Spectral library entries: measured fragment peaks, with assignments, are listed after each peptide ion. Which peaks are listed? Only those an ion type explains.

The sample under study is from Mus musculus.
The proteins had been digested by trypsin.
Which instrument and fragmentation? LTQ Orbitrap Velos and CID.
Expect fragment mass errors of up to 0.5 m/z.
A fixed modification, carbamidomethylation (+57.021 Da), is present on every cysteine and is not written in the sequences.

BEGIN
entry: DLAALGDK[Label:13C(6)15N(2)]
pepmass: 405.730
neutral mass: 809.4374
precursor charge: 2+
|| M/Z || Abund || assignment ||
|| 201.10 || 0.48 || a2 ||
|| 229.14 || 0.35 || b2 ||
|| 300.30 || 0.11 || b3 ||
|| 327.25 || 0.14 || y3 ||
|| 371.30 || 0.09 || b4 ||
|| 372.35 || 0.02 || b4 isotope ||
|| 440.31 || 0.12 || y4 ||
|| 441.46 || 0.02 || y4 isotope ||
|| 466.36 || 0.05 || b5-H2O ||
|| 484.30 || 0.06 || b5 ||
|| 511.32 || 0.28 || y5 ||
|| 512.31 || 0.03 || y5 isotope ||
|| 582.40 || 1.00 || y6 ||
|| 583.39 || 0.17 || y6 isotope ||
END
Estimated probability: 99%

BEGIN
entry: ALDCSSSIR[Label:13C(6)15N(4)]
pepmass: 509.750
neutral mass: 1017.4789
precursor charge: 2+
|| M/Z || Abund || assignment ||
|| 157.14 || 0.11 || a2 ||
|| 185.12 || 0.16 || y1 or b2 ||
|| 298.29 || 0.05 || y2 ||
|| 300.27 || 0.10 || b3 ||
|| 385.31 || 0.11 || y3 ||
|| 417.73 || 0.22 || y7++ ||
|| 455.41 || 0.06 || y4-NH3 ||
|| 460.29 || 0.07 || b4 ||
|| 472.38 || 0.25 || y4 ||
|| 474.31 || 0.18 || y8++ ||
|| 559.41 || 0.41 || y5 ||
|| 634.47 || 0.07 || b6 ||
|| 719.51 || 0.32 || y6 ||
|| 816.50 || 0.10 || b8-H2O or y7-H2O ||
|| 834.52 || 1.00 || y7 ||
|| 835.47 || 0.08 || y7 isotope ||
END
Estimated probability: 99%

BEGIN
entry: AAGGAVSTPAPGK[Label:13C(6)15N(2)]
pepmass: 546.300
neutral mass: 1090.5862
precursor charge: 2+
|| M/Z || Abund || assignment ||
|| 257.22 || 0.11 || b4 ||
|| 300.27 || 0.07 || a5 ||
|| 309.34 || 0.29 || y3 ||
|| 328.27 || 0.23 || b5 ||
|| 399.36 || 0.20 || a6 ||
|| 427.36 || 0.34 || b6 ||
|| 475.40 || 0.07 || y11++ ||
|| 477.40 || 0.28 || y5 ||
|| 496.44 || 0.12 || b7-H2O ||
|| 514.50 || 0.21 || b7 ||
|| 578.42 || 0.22 || y6 ||
|| 579.47 || 0.10 || y6 isotope ||
|| 597.45 || 0.08 || b8-H2O ||
|| 615.48 || 0.08 || b8 ||
|| 665.52 || 1.00 || y7 ||
|| 666.50 || 0.11 || y7 isotope ||
|| 747.56 || 0.11 || y8-NH3 ||
|| 764.61 || 0.51 || y8 ||
|| 765.57 || 0.14 || y8 isotope ||
|| 783.55 || 0.21 || b10 ||
|| 835.66 || 0.07 || y9 ||
|| 863.58 || 0.07 || b11-NH3 ||
|| 949.69 || 0.10 || y11 ||
END
Estimated probability: 99%